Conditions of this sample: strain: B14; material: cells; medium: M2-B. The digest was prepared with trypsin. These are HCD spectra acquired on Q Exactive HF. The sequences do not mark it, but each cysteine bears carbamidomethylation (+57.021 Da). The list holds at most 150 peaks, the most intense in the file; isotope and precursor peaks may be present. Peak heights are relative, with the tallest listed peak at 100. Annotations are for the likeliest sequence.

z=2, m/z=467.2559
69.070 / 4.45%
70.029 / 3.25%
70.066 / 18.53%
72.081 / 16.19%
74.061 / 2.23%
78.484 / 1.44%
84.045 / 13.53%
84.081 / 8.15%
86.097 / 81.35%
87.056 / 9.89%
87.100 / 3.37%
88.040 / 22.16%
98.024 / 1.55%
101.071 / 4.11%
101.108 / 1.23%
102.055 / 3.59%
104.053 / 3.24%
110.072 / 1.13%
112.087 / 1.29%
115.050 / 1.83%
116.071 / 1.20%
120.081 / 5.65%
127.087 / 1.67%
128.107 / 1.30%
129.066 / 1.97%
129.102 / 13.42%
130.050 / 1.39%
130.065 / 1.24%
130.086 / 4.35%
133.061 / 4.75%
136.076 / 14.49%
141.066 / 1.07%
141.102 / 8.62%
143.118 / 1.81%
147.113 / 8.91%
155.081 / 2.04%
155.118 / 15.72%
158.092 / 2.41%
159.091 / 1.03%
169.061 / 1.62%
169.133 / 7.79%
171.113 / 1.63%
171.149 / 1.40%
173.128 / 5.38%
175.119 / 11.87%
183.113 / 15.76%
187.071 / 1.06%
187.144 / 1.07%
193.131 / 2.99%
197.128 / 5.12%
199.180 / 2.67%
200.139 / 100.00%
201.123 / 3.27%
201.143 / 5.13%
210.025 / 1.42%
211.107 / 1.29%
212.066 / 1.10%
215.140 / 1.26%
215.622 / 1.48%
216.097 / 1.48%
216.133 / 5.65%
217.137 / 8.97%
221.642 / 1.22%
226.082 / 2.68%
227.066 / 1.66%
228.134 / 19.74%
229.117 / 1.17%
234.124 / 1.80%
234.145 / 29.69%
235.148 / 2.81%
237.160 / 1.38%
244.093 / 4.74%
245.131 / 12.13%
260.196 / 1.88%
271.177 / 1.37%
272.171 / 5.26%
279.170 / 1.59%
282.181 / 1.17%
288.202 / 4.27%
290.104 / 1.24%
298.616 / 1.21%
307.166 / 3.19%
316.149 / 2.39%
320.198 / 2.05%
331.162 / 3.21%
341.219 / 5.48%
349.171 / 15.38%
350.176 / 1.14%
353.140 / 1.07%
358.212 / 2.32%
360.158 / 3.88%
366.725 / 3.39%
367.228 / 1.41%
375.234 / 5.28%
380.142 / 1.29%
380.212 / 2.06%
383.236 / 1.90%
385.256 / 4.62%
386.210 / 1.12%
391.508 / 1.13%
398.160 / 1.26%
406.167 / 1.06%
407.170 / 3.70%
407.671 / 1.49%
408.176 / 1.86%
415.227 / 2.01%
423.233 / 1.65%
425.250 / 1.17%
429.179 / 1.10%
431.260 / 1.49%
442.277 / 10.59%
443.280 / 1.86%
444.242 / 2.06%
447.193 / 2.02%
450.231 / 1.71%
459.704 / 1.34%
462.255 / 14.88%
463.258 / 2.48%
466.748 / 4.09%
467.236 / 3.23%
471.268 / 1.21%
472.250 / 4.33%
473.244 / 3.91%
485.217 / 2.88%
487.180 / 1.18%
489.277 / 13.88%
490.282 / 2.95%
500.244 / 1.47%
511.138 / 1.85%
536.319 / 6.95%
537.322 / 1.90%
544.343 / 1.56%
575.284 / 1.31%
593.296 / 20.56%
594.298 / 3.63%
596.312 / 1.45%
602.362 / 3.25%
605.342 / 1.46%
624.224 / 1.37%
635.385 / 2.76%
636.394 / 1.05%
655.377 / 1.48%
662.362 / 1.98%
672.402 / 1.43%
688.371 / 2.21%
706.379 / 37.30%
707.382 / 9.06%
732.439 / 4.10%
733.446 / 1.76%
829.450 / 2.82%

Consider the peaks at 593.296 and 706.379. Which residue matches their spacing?
The difference is 113.083, which corresponds to leucine or isoleucine (L/I), residue mass 113.084.

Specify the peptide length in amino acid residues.
Peptide length = 8 residues.

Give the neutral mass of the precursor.
By the relation M = (m/z − 1.00728) × 2, M is 932.497 Da.

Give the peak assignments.
147.113 y1, 234.145 y2, 349.171 y3, 462.255 y4, 593.296 y5, 706.379 y6, 228.134 b2, 341.219 b3, 129.102 y1-H2O, 130.086 y1-NH3, 216.133 y2-H2O, 331.162 y3-H2O, 444.242 y4-H2O, 575.284 y5-H2O, 688.371 y6-H2O, 211.107 b2-NH3, 87.056 a1, 200.139 a2, 217.137 LM-CO internal, 229.117 LD internal, 245.131 LM internal, 316.149 LDS internal, 358.212 ILM internal, 360.158 MLD internal, 447.193 MLDS internal, 473.244 LMLD internal, 84.081 imm K-NH3, 86.097 imm L/I, 88.040 imm D, 101.108 imm K, 104.053 imm M, 87.100 imm L/I isotope, 201.143 a2 isotope, 235.148 y2 isotope, 350.176 y3 isotope, 463.258 y4 isotope, 594.298 y5 isotope, 707.382 y6 isotope

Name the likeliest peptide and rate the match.
NILMLDSK [firm, 99%]
Likely co-fragmented peptide: VTPVITFR (2+), giving 175.119 y1, 201.123 b2, 423.233 y3, 536.319 y4, 635.385 y5, 732.439 y6